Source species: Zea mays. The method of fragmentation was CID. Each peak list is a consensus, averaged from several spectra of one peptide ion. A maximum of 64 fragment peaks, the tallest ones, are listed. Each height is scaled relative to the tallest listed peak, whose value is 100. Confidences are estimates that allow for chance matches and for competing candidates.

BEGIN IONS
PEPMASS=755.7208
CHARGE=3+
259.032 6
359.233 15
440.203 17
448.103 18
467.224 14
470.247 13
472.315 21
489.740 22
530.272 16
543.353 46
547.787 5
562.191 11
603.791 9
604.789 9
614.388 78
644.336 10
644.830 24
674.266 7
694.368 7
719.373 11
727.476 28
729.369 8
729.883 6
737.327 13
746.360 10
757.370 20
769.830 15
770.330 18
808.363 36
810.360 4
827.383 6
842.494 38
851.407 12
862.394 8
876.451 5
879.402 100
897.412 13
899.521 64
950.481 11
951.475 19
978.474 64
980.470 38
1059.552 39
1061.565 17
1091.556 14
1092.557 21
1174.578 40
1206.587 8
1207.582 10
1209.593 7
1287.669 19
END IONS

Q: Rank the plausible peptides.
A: GRYIC[Carbamidomethyl]SAAVLDC[Carbamidomethyl]GDLAALLAR (confident)

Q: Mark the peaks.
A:
359.233,y3 +LAR
472.315,y4 +L
543.353,y5 +A
614.388,y6 +A
727.476,y7 +L
842.494,y8 +D
899.521,y9 +G
1059.552,y10 +C[Carbamidomethyl]
530.272,y10++
1174.578,y11 +D
1287.669,y12 +L
644.336,y12++
729.369,y14++ +AV
737.327,b6
808.363,b7 +A
879.402,b8 +A
440.203,b8++
978.474,b9 +V
489.740,b9++
1091.556,b10 +L
1206.587,b11 +D
603.791,b11++
769.830,b14++ +C[Carbamidomethyl]GD
897.412,b17++ +LAA
862.394,b8-NH3
851.407,a8
950.481,a9
448.103,internal-DC[Carbamidomethyl]GD
729.883,y14++ 13C
770.330,b14++ 13C
1207.582,b11 13C

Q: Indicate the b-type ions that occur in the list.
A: b6, b7, b8, b9, b10, b11, b14 and b17.

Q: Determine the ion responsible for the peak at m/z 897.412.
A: You are looking at b17++ at m/z 897.412, which corresponds to the first 17 residues (GRYICSAAVLDCGDLAA), charge 2+.

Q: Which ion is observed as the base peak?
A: The m/z 879.402 peak is b8, meaning the first 8 residues (GRYICSAA), charge 1+.

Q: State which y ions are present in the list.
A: y3, y4, y5, y6, y7, y8, y9, y10, y11, y12 and y14.